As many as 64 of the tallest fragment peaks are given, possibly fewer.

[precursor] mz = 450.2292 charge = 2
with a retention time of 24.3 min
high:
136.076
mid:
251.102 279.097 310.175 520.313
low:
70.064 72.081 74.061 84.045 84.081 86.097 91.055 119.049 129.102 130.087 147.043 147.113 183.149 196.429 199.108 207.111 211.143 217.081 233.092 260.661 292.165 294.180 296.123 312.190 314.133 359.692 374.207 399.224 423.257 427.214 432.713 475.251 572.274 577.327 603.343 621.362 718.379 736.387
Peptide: YDTPIYK, high, 99%
PTMs: none
Chemical formula: C43H62N8O13
Monoisotopic mass: 898.4436 Da
Precursor mass error: +0.2 ppm
Share of listed intensity explained: 89%
Bonds covered: 6 of 6
Matched peaks: 70.064 [imm. P]; 74.061 [imm. T]; 84.081 [imm. K-NH3]; 86.097 [imm. L/I]; 129.102 [y1-H2O]; 130.087 [y1-NH3]; 136.076 [imm. Y]; 147.113 [y1]; 183.149 [internal PI-CO]; 199.108 [internal TP]; 211.143 [internal PI]; 217.081 [internal DT]; 251.102 [a2]; 260.661 [y4^2+]; 279.097 [b2]; 292.165 [y2-H2O]; 294.180 [internal TPI-H2O]; 296.123 [internal DTP-H2O]; 310.175 [y2]; 312.190 [internal TPI]; 314.133 [internal DTP]; 359.692 [y6-H2O^2+]; 374.207 [internal PIY]; 423.257 [y3]; 475.251 [internal TPIY]; 520.313 [y4]; 572.274 [b5-H2O]; 603.343 [y5-H2O]; 621.362 [y5]; 718.379 [y6-H2O]; 736.387 [y6]

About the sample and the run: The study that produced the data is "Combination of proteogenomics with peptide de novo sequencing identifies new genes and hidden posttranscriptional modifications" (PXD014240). Sample species: Sordaria macrospora. Sample details: strain: R19027 (wild type); genotype: wild type; genome: PRJNA391581; material: mycelium; time: 7 days; medium: BMM liquid medium; method: trypsin digestion, pH 8. Digested with trypsin.